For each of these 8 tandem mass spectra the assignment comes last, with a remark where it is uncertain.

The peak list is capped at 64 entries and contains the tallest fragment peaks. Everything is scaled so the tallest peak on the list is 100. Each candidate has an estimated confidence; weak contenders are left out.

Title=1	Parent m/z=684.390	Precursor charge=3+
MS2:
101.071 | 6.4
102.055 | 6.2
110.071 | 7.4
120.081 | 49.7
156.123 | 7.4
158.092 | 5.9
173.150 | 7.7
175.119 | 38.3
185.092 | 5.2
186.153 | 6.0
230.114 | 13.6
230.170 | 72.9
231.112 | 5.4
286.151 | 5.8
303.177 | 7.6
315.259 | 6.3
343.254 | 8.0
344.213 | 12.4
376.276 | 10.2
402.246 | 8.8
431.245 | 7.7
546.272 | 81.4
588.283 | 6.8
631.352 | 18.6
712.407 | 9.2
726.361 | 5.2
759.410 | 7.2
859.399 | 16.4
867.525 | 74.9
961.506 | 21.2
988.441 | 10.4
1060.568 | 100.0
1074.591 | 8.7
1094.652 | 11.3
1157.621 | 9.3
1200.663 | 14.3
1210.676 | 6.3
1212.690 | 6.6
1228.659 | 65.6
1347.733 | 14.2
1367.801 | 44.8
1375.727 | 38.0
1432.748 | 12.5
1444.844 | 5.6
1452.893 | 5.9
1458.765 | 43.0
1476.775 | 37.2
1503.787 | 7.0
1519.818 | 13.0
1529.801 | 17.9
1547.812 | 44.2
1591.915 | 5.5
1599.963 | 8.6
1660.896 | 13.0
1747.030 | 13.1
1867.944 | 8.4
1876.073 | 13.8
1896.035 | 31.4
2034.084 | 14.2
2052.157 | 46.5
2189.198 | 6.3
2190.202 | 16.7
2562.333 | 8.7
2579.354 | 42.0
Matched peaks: y1 175.119, y7 1094.652, b1 343.254, y1-17 158.092, b9-17 1547.812, a1 315.259, immonium Q 101.071, immonium E 102.055, cleaved tag 230.170
Call: (tmt)-LQEELDK(tmt)YSQALR
Conf.: 0.90
Calculated monoisotopic mass: 2050.1464 Da | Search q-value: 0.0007

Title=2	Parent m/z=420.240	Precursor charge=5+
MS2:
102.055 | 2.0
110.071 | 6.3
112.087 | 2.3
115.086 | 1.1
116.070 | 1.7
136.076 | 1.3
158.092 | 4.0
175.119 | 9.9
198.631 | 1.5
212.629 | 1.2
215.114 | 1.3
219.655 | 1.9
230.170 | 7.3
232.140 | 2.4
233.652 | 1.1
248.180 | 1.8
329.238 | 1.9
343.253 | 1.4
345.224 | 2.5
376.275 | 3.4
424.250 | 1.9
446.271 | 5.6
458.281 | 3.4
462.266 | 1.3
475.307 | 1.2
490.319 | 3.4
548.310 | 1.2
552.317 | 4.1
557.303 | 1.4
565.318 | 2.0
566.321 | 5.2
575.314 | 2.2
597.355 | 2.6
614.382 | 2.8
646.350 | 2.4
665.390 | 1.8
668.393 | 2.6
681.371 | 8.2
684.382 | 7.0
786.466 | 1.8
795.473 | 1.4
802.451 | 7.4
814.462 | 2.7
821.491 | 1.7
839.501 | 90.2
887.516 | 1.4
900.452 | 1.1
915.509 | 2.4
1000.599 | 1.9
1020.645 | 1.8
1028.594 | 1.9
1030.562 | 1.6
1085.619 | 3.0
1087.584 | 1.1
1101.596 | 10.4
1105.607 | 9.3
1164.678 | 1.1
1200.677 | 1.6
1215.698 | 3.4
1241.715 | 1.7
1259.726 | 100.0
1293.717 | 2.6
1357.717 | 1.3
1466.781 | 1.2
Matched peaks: y1 376.275, y2 490.319, b1 329.238, b2^2+ 233.652, b7 1357.717, b6-64 1164.678, b7-64 1293.717, immonium E 102.055, immonium H 110.071, cleaved tag 230.170
Call: (tmt)-VHEM(ox)EK(tmt)EHLNK(tmt)
Conf.: 0.90
Calculated monoisotopic mass: 2096.1657 Da | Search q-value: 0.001

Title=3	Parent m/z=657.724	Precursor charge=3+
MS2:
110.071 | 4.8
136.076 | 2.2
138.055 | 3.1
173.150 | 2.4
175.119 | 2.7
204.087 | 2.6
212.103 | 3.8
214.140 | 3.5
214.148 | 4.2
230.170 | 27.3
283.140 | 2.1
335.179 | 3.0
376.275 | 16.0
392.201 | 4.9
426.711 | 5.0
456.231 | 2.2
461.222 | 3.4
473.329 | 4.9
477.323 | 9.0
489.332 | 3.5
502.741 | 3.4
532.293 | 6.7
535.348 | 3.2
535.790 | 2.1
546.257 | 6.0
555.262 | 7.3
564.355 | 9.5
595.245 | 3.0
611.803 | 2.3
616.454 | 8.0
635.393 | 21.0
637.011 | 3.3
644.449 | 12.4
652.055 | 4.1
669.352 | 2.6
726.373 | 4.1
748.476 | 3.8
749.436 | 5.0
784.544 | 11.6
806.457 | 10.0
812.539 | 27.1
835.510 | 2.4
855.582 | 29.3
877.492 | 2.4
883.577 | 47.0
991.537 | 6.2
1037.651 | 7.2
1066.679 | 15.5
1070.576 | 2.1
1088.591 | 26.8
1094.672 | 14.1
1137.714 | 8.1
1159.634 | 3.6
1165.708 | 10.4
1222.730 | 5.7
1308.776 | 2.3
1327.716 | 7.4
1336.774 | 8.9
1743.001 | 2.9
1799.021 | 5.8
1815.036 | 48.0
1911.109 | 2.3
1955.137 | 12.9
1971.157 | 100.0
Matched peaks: y1 376.275, y2 477.323, y4 635.393, y5 749.436, y6 806.457, y7 877.492, y9 991.537, y10 1088.591, y11 1159.634, y13 1327.716, b2 644.449, b4 812.539, b5 883.577, b7 1037.651, b8 1094.672, b9 1165.708, b10 1222.730, b11 1336.774, y10-18 1070.576, y10-18^2+ 535.790, a2 616.454, a4 784.544, a5 855.582, a8 1066.679, a9 1137.714, a11 1308.776, prec-17^3+ 652.055, prec 1971.157, PGG internal 212.103, APGG internal 283.140, cleaved tag 230.170
Call: (tmt)-GK(tmt)PAAPGGAGNTGTK(tmt)
Conf.: 0.99
Calculated monoisotopic mass: 1970.1518 Da | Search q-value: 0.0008

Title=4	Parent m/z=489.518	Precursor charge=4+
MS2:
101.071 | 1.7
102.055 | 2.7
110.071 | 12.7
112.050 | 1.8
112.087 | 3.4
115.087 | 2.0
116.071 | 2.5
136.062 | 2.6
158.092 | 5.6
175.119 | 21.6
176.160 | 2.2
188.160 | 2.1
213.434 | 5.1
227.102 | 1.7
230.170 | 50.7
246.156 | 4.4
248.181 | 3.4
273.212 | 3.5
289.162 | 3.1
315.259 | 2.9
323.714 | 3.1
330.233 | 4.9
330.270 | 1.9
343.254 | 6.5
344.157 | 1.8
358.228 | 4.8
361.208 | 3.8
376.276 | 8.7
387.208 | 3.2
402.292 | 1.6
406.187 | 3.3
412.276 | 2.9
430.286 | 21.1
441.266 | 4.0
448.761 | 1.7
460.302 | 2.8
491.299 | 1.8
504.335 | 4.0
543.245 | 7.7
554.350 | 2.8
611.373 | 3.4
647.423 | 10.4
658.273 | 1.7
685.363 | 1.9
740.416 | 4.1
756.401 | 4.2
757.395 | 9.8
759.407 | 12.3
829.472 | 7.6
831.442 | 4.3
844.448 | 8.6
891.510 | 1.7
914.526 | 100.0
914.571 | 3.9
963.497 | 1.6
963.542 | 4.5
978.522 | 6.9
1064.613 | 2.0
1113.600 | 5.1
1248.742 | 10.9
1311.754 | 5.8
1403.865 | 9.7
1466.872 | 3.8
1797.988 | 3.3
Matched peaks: y1 175.119, y2 246.156, y3 406.187, y4 543.245, y5 658.273, b1 343.254, b2 430.286, y1-17 158.092, b2-18 412.276, a1 315.259, a2 402.292, immonium Q 101.071, immonium E 102.055, immonium H 110.071, immonium R-17 112.087, cleaved tag 230.170
Call: (tmt)-LSPEGQK(tmt)VDHC(cam)AR
Conf.: 0.99
Calculated monoisotopic mass: 1954.0460 Da | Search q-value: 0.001

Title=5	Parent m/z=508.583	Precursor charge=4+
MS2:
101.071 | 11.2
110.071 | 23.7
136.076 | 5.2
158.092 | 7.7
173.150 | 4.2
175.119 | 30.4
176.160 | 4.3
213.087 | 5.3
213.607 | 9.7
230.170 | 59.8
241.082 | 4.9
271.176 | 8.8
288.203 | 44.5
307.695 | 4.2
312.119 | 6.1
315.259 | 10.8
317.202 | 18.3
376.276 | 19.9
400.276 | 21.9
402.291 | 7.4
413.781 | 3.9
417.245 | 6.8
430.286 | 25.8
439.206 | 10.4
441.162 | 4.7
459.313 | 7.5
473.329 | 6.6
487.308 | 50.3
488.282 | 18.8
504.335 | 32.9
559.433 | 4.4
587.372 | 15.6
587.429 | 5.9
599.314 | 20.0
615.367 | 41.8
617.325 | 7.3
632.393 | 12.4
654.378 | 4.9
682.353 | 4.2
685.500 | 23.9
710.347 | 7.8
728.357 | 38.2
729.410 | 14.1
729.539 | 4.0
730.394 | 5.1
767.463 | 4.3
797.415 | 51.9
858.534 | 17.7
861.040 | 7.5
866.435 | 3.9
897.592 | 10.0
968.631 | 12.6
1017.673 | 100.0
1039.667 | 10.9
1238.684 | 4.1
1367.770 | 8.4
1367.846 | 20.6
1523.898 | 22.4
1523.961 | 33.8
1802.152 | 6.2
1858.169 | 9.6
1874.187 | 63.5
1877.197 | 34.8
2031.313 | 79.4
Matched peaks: y1 376.276, y5 1017.673, b1 587.429, a1 559.433, a3 729.539, prec-17^4+ 504.335, prec 2031.313, immonium Q 101.071, cleaved tag 230.170
Call: (tmt)-K(tmt)GLEQGNLK(tmt)K(tmt)
Conf.: 0.90
Calculated monoisotopic mass: 2030.3023 Da | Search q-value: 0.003

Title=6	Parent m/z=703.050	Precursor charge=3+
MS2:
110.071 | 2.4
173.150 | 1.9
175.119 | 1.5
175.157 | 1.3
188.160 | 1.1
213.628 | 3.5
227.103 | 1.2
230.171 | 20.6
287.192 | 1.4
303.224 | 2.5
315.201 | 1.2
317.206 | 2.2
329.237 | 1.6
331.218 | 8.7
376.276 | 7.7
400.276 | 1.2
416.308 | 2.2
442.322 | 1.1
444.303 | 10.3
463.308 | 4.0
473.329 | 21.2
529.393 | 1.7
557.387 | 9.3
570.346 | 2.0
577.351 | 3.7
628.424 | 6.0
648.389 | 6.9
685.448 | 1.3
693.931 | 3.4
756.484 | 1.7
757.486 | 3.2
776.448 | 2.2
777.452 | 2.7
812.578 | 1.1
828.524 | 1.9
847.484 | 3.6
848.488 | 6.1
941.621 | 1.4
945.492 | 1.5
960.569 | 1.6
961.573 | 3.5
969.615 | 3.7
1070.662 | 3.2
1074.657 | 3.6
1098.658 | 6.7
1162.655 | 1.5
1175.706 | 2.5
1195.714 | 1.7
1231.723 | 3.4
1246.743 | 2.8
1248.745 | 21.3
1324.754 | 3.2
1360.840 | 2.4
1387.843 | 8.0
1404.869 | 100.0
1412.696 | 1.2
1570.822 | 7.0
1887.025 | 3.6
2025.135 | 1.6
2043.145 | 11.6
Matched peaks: y1 376.276, y2 473.329, y6 945.492, b6 1162.655, y3-18 570.346, b5-64 969.615, b6-64 1098.658, b7-64 1195.714, b8-64 1324.754, b10-64 1570.822, cleaved tag 230.171
Call: (tmt)-M(ox)K(tmt)GLEEPEMDPK(tmt)
Conf.: 0.90
Calculated monoisotopic mass: 2106.1309 Da | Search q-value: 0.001

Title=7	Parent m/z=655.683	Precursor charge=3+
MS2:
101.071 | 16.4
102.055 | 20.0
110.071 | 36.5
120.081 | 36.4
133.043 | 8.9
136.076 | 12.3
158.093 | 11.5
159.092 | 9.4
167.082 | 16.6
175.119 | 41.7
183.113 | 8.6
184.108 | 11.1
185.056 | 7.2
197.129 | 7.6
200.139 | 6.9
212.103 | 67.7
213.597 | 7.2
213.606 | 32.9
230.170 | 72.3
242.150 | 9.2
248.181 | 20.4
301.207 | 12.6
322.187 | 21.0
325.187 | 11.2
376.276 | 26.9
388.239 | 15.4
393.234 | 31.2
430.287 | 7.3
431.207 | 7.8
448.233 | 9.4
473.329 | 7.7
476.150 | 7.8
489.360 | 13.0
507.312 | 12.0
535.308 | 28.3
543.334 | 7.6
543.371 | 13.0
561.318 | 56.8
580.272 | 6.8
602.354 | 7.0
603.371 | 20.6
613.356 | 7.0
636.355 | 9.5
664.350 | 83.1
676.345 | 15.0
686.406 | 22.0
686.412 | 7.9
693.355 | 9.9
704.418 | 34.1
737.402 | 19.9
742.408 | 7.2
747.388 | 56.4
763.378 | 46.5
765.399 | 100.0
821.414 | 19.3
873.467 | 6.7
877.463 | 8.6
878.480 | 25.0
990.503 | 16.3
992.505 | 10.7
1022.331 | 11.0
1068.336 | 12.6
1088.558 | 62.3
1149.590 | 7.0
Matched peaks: y1 175.119, y3 448.233, y4 561.318, y5 676.345, y6 763.378, y8 990.503, b1 301.207, b2 388.239, b3 535.308, b4 664.350, b5 765.399, b6 878.480, y1-17 158.093, y3-17 431.207, b5-18 747.388, a3 507.312, a4 636.355, a5 737.402, PN-28 internal 184.108, PN internal 212.103, LPN internal 325.187, immonium E 102.055, immonium F 120.081, immonium C(cam) 133.043, cleaved tag 230.170
Call: (tmt)-ASFETLPNISDLC(cam)LR
Conf.: 0.99
Calculated monoisotopic mass: 1964.0240 Da | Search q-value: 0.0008

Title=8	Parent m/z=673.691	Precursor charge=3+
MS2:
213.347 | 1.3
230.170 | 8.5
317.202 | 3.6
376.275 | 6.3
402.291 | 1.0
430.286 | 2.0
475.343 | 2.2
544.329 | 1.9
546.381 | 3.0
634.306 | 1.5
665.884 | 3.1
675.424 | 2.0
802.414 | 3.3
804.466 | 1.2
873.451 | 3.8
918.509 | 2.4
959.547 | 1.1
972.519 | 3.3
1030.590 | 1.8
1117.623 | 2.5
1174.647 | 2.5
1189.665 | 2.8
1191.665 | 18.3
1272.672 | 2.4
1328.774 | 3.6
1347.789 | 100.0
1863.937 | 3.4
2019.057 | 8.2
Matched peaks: y6 959.547, y9 1272.672, b4 634.306, a1 317.202, prec 2019.057, cleaved tag 230.170
Call: (tmt)-DMASLPSESNEPK(tmt)R
Conf.: 0.60

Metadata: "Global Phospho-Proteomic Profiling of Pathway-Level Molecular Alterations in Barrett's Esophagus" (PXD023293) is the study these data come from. This sample is of Homo sapiens origin. The protease here was trypsin. The peptides were measured on Q Exactive HF-X. The software merged each recognised isotope cluster into one peak at charge 1.